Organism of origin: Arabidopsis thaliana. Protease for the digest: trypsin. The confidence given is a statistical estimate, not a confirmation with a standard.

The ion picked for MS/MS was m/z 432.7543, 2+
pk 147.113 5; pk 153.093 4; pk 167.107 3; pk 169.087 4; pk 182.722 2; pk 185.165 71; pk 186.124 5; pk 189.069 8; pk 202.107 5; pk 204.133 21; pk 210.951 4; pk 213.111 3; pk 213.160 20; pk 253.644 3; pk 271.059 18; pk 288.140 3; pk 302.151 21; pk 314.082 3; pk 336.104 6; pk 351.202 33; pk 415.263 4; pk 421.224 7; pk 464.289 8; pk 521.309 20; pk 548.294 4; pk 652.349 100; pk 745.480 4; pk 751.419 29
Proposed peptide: IVMGLFGK [0.99]
Molecular formula: C41H69N9O9S
Calculated mass: 863.4939 Da
Intensity explained: 82%
Bond coverage: 7 of 7
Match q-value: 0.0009
Organism: Arabidopsis thaliana
Neutral mass: 863.494 Da
Residues whose order the peaks leave open: none
Assignments:
  147.113 y1
  185.165 a2
  186.124 y2-H2O
  189.069 internal-MG
  204.133 y2
  213.160 b2
  288.140 internal-VMG
  302.151 internal-MGL
  351.202 y3
  464.289 y4
  521.309 y5
  652.349 y6
  751.419 y7